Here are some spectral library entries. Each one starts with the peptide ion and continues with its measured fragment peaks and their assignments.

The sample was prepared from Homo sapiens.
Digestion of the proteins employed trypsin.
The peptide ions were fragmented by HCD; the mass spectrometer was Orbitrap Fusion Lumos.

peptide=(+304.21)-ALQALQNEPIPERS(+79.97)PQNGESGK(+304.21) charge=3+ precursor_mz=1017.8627
1446.215;81
1408.244;106
1406.735;100
1397.234;228
1396.736;118
1382.793;125 [b10]
1172.656;204 [b8]
1169.602;72
1120.588;328 [y8]
1093.015;81
1011.858;83 [prec-18(3+)]
991.206;522
985.202;1000 [prec-98(3+)]
979.529;243
979.200;86
952.802;790
952.465;331
946.799;170
946.463;84
940.460;84 [y14(2+)]
929.570;152 [b6]
920.454;226
917.508;369 [b14-98(2+)]
895.476;114 [y6]
891.976;85
887.790;107
882.998;82 [b13(2+)]
835.395;153 [y12(2+)]
801.514;229 [b5]
688.430;142 [b4]
617.394;184 [b3]
489.334;122 [b2]
376.251;218 [b1]
305.213;113 [tag ion]
230.169;111
178.399;493
149.504;102
149.500;158
149.495;124
136.075;82
ID confidence: near certain

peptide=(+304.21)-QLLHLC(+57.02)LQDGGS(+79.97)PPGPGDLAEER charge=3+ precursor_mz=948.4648
1609.844;194
1436.643;168 [y15-98+i]
1435.638;155 [y15-98]
1321.615;243 [y14-98+i]
1320.615;232 [y14-98]
1137.550;1000 [y11]
1046.562;224
1040.498;519 [y10]
1029.622;153
943.445;397 [y9]
916.135;755
909.583;140 [b5]
886.424;233 [y8]
853.954;143
805.427;476
804.927;234 [b12-98(2+)]
796.499;377 [b4]
750.466;341
713.896;267 [b9(2+)+i]
713.395;154 [b9(2+)]
659.441;735 [b3]
656.383;186
617.324;410 [y5]
612.831;166
591.852;158 [b7(2+)]
569.781;489 [y11(2+)+i]
569.279;459 [y11(2+)]
563.842;261
546.354;288 [b2]
535.310;468 [b6(2+)]
521.313;283
489.806;201
455.295;270 [b5(2+)]
451.319;349
398.753;714 [b4(2+)]
304.161;218 [y2]
178.395;304
149.500;177
149.495;147
110.071;358 [imm H]
ID confidence: near certain

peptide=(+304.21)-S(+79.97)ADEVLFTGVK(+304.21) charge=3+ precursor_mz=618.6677
999.469;404 [b6]
901.492;321 [b6-98]
886.385;969 [b5]
885.383;46
858.390;84 [a5]
855.523;210 [y5]
837.513;80 [y5-18]
809.418;51
788.409;447 [b5-98]
787.317;616 [b4]
760.414;87
708.456;431 [y4]
689.341;286 [b4-98]
662.367;47
658.276;113 [b3]
607.408;701 [y3]
594.101;47
560.299;104 [b3-98]
550.387;306 [y2]
548.372;52
520.340;70
520.300;49
500.238;44
471.312;104
451.319;1000 [y1]
450.316;54
443.697;103
429.699;63
419.260;55 [y5-18(2+)]
388.287;43
345.174;61
344.196;47
305.213;85 [tag ion]
288.133;52
249.122;70 [internal FT]
233.164;55
231.112;53 [internal FT-18]
230.169;65
221.127;64 [internal FT-28]
120.080;412 [imm F]
ID confidence: near certain

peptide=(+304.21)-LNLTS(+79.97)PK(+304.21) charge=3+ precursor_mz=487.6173
815.493;80 [b5-98]
797.482;34
746.472;56 [b4]
700.430;376
674.414;61
645.424;288 [b3]
617.430;131 [a3]
617.393;65 [y3-98]
595.868;43
595.368;41
594.866;32
592.860;42
564.403;40
548.372;266 [y2]
532.341;1000 [b2]
504.346;62 [a2]
461.304;47
451.319;457 [y1]
449.288;234
448.954;218
443.280;64
435.324;28
433.774;54
418.298;288 [b1]
411.202;28
390.303;49 [a1]
388.287;85
359.742;37
350.719;436
337.711;186
309.200;70 [y3-98(2+)]
305.214;137 [tag ion]
274.689;344 [y2(2+)]
273.682;52
230.170;42
229.133;34
222.123;78
196.107;34
178.395;29
157.097;40
ID confidence: near certain

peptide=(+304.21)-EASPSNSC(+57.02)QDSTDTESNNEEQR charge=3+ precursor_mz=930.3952
1652.658;56 [y14]
1635.635;62 [y14-17]
1524.600;203 [y13]
1507.583;67 [y13-17]
1409.574;237 [y12]
1380.599;92 [b10]
1322.543;218 [y11]
1265.573;70 [b9]
1221.495;370 [y10]
1204.476;73 [y10-17]
1203.484;63 [y10-18]
1137.514;158 [b8]
1106.468;390 [y9]
1089.445;57 [y9-17]
1005.421;291 [y8]
977.484;257 [b7]
959.474;110 [b7-18]
890.452;354 [b6]
876.379;588 [y7]
859.354;56 [y7-17]
789.347;168 [y6]
789.283;66
776.410;311 [b5]
758.400;75 [b5-18]
675.305;140 [y5]
592.326;1000 [b3]
574.316;134 [b3-18]
564.331;69 [a3]
561.262;103 [y4]
505.294;248 [b2]
489.247;130
480.241;74
434.257;165 [b1]
432.220;164 [y3]
404.123;77 [internal C(+57.02)QD]
386.167;65 [internal SPSN]
303.177;207 [y2]
289.096;67 [internal C(+57.02)Q]
248.070;63 [internal SC(+57.02)]
175.119;116 [y1]
ID confidence: near certain